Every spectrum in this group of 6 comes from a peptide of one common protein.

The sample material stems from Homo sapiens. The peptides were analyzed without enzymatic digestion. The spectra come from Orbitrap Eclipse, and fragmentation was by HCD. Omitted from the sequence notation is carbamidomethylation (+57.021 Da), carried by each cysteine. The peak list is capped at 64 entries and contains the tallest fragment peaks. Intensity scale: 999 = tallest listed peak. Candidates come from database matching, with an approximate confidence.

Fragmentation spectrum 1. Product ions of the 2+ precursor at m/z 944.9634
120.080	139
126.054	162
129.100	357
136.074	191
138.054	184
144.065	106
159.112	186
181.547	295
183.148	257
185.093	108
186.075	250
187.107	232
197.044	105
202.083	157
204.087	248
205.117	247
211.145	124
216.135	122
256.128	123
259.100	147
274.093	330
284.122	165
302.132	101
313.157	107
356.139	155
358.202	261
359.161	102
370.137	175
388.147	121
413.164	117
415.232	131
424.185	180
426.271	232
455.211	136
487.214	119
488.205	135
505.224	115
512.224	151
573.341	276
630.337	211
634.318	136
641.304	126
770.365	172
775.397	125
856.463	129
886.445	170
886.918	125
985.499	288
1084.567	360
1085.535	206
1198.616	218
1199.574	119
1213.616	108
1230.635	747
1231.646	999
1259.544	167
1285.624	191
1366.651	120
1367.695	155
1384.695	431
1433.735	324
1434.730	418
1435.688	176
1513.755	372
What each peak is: b13 at 1384.695 | b14 at 1513.755 | b10 at 1084.567 | b9 at 985.499 | b5 at 573.341 | y2 at 205.117 | b4 at 426.271 | y2-H2O at 187.107 | b11 at 1198.616 | b12 at 1285.624 | b17++ at 886.445 | int(GPE) at 284.122 | b13-NH3 at 1367.695 | imm(F) at 120.080 | b12-H2O++ at 634.318 | int(PEEV) at 455.211 | y5-NH3 at 488.205 | int(PIFG) at 415.232 | b8 at 856.463 | b2 at 216.135 | int(EGNS) at 388.147 | y5-H2O at 487.214 | int(GPEE) at 413.164 | y5 at 505.224 | y4-NH3 at 359.161 | y3-NH3 at 302.132
Proposed peptide: KSPIFGPEEVNSVEGNSV
Probability: 0.99
Other contenders: nothing close

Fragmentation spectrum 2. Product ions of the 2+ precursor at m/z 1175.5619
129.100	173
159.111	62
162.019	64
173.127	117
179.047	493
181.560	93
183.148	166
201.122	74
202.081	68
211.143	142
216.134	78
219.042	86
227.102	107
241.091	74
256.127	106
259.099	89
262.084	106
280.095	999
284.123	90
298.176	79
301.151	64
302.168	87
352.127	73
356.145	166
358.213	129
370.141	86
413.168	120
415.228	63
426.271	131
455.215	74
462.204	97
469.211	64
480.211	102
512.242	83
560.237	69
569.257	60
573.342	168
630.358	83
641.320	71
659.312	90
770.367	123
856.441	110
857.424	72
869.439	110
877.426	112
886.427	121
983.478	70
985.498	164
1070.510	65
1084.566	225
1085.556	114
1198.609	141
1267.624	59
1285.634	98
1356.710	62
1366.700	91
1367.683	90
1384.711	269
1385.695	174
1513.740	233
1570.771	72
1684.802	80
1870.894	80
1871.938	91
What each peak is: y2 at 280.095 | y1 at 179.047 | b13 at 1384.711 | b14 at 1513.740 | b10 at 1084.566 | b5 at 573.342 | int(PEE) at 356.145 | int(PI-CO) at 183.148 | b9 at 985.498 | int(PI) at 211.143 | b11 at 1198.609 | b4 at 426.271 | int(PIF) at 358.213 | b17++ at 886.427 | int(GPEE) at 413.168 | int(SI-CO) at 173.127 | b17-H2O++ at 877.426 | b8 at 856.441 | int(PE) at 227.102 | y2-H2O at 262.084 | y4 at 480.211 | b12 at 1285.634 | y4-H2O at 462.204 | b13-H2O at 1366.700 | b13-NH3 at 1367.683 | int(GPE) at 284.123 | int(SIT) at 302.168 | b6 at 630.358 | b16 at 1684.802 | b18 at 1870.894 | int(SPI) at 298.176 | b2 at 216.134 | int(PEEV) at 455.215 | int(SI) at 201.122 | b15 at 1570.771 | int(NS) at 202.081 | int(VNS) at 301.151 | a13 at 1356.710 | int(PEEVN) at 569.257 | b12-H2O at 1267.624
Proposed peptide: KSPIFGPEEVNSVEGNSVSITC
Probability: 0.99
Other contenders: nothing close

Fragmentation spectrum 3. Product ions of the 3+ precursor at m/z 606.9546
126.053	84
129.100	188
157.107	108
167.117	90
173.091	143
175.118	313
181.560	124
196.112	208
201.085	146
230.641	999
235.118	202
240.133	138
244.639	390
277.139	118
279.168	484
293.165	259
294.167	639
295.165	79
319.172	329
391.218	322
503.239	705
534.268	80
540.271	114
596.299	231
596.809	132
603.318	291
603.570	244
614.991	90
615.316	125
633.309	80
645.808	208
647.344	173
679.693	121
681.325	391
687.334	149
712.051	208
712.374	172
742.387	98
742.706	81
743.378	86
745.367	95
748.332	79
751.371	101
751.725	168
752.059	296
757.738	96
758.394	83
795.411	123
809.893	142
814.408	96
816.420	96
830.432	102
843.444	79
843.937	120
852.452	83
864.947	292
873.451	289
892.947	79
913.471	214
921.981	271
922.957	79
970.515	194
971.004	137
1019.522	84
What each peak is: y9++ at 503.239 | y13++ at 681.325 | y3 at 319.172 | y1 at 175.118 | y12++ at 645.808 | b2 at 201.085 | a2 at 173.091 | y15++ at 809.893 | y1-H2O at 157.107 | b8 at 814.408 | y14++ at 745.367 | y7 at 748.332
Proposed peptide: AEEKAVADTRDQADGSR
Probability: 0.99
Other contenders: nothing close

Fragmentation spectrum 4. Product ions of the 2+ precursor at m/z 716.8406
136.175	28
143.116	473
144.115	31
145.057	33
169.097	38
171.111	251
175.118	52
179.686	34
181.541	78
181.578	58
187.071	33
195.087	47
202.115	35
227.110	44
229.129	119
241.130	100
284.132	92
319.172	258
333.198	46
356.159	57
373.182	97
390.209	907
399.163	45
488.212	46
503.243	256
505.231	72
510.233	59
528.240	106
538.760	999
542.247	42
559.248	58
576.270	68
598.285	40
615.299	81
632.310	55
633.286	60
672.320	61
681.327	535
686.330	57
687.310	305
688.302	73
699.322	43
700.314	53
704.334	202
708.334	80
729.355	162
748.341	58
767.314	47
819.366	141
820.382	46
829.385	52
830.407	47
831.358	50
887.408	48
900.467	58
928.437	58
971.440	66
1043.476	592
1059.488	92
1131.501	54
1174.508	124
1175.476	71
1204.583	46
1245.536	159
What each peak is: y10++ at 538.760 | y4 at 390.209 | b10 at 1043.476 | y13++ at 681.327 | a2 at 143.116 | y7-NH3 at 687.310 | b2 at 171.111 | y7 at 704.334 | b7 at 729.355 | y12-NH3 at 1245.536 | y8 at 819.366 | y11-NH3 at 1174.508 | y2-NH3 at 229.129 | y4-NH3 at 373.182 | y10-NH3 at 1059.488 | precursor-NH3++ at 708.334 | y5 at 505.231 | y6 at 576.270 | b13++ at 672.320 | b9 at 928.437 | y6-NH3 at 559.248 | y7-H2O at 686.330 | y5-NH3 at 488.212 | b11-NH3++ at 542.247 | int(AD) at 187.071
Proposed peptide: AVADTRDQADGSRA
Probability: 0.99
Other contenders: nothing close

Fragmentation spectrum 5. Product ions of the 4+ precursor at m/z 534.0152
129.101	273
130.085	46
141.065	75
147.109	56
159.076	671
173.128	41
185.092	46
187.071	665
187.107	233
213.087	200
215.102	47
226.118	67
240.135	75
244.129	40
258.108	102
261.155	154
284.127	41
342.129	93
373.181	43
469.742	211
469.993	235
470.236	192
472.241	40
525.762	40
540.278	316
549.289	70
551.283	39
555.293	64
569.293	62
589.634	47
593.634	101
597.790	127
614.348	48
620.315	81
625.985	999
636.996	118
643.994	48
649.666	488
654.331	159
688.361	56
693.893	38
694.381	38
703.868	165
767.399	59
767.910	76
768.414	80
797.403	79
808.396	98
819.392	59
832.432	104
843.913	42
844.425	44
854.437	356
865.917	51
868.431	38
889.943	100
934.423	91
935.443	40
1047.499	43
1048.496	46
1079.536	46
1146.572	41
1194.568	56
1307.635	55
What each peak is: y16+++ at 625.985 | a2 at 159.076 | b2 at 187.071 | y17+++ at 649.666 | y9++ at 540.278 | y1-H2O at 129.101 | y16++++ 13C at 469.993 | y16++++ at 469.742 | int(PD) at 213.087 | b9++ at 470.236 | y12++ at 703.868 | y11++ at 654.331 | y2 at 261.155 | y10++ at 597.790 | y14++ at 832.432 | b3 at 258.108 | y15+++ at 593.634 | y15++ at 889.943 | b8-H2O at 808.396 | int(PDE) at 342.129 | y13++ 13C at 768.414 | y13++ at 767.910 | int(AAP) at 240.135 | y14+++ at 555.293 | int(PDEKV) at 569.293 | y10 at 1194.568 | y11 at 1307.635 | int(PD-CO) at 185.092 | y1-NH3 at 130.085 | y9 at 1079.536 | int(DEKV) at 472.241 | y2-NH3 at 244.129
Proposed peptide: DAAPDEKVLDSGFREIENK
Probability: 0.99
Other contenders: nothing close

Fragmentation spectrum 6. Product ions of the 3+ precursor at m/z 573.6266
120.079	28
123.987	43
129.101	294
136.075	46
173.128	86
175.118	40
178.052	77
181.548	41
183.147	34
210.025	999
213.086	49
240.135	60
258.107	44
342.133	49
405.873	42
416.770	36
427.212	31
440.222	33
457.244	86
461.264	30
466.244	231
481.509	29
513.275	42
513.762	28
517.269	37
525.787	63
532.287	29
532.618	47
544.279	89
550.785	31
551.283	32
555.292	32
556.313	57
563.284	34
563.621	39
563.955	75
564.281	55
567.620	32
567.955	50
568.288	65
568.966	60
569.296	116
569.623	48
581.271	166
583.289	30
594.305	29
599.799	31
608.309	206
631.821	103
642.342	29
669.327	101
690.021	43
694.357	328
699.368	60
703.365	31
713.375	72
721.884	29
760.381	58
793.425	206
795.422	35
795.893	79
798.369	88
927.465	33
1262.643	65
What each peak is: y6 at 694.357 | y4 at 466.244 | y7 at 793.425 | y5 at 581.271 | int(PDEKV) at 569.296 | y11++ at 631.821 | b7 at 669.327 | b8 at 798.369 | b5 at 457.244 | y15++ at 795.893 | precursor-NH3+++ 13C at 568.288 | y11 at 1262.643 | y9++ at 525.787 | int(AAP) at 240.135 | y14++ at 760.381 | precursor-NH3+++ at 567.955 | int(PDE) at 342.133 | b10++ at 513.275 | y1 at 175.118 | y9-NH3++ at 517.269 | b5-NH3 at 440.222 | precursor-H2O+++ at 567.620 | y8++ at 461.264 | imm(F) at 120.079
Proposed peptide: KADAAPDEKVLDSGFR
Probability: 0.99
Other contenders: nothing close

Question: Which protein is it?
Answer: Polymeric immunoglobulin receptor (PIGR, P01833).

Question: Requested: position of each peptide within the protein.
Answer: KSPIFGPEEVNSVEGNSV (19-36), KSPIFGPEEVNSVEGNSVSITC (19-40), KADAAPDEKVLDSGFR (577-592), DAAPDEKVLDSGFREIENK (579-597), AEEKAVADTRDQADGSR (606-622), AVADTRDQADGSRA (610-623).

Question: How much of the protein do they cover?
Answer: That is 61 of 764 residues, so 8%.